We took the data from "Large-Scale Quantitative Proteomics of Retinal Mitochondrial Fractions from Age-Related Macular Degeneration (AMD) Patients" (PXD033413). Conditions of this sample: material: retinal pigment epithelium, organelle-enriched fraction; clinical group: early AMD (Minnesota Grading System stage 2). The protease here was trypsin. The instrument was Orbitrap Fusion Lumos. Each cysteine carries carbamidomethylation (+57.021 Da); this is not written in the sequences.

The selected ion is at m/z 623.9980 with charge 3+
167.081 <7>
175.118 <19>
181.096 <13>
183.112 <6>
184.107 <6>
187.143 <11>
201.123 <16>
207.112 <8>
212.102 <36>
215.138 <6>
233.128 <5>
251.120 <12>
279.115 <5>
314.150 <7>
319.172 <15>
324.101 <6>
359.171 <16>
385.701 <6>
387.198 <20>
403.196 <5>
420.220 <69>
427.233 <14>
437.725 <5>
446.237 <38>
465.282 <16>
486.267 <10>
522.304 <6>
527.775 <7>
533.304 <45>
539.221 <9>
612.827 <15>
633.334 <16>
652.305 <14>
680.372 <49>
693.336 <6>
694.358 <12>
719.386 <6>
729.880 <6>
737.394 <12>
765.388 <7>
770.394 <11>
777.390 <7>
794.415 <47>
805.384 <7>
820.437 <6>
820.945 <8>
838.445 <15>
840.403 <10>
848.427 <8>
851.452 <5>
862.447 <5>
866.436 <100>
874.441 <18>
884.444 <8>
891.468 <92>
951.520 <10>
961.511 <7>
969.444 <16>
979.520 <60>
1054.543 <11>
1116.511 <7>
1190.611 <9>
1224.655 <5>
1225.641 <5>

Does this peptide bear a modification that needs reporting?
No, none.

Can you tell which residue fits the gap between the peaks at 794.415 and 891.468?
For a gap of 97.053, the match is proline (P), with residue mass 97.053.

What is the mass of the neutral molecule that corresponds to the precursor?
1868.972 Da. Working: subtract the proton mass 1.00728 from the m/z, then multiply by 3.

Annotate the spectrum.
175.118 [y(1)] | 319.172 [y(3)] | 420.220 [y(4)] | 533.304 [y(5)] | 794.415 [y(7)] | 891.468 [y(8)] | 446.237 [y(8)++] | 215.138 [b(2)] | 465.282 [b(4)] | 522.304 [b(5)] | 680.372 [b(7)] | 737.394 [b(8)] | 866.436 [b(9)] | 979.520 [b(10)] | 1190.611 [b(12)] | 403.196 [y(4)-NH3] | 777.390 [y(7)-NH3] | 874.441 [y(8)-NH3] | 437.725 [y(8)-NH3++] | 694.358 [y(14)-H2O++] | 719.386 [b(8)-H2O] | 961.511 [b(10)-H2O] | 187.143 [a(2)] | 838.445 [a(9)] | 951.520 [a(10)] | 184.107 [int. PN-CO] | 212.102 [int. PN] | 359.171 [int. PNF]

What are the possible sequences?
{"TILHGGTGELPNFITGSR": "99%"}
Likely also present: YCGKPYTYAYGLGLNHFVPDR, 4+, precursor 623.55. Ions: 324.101 [b(2)] | 387.198 [y(3)] | 486.267 [y(4)] | 633.334 [y(5)] | 770.394 [y(6)] | 1054.543 [y(9)] | 1224.655 [y(11)]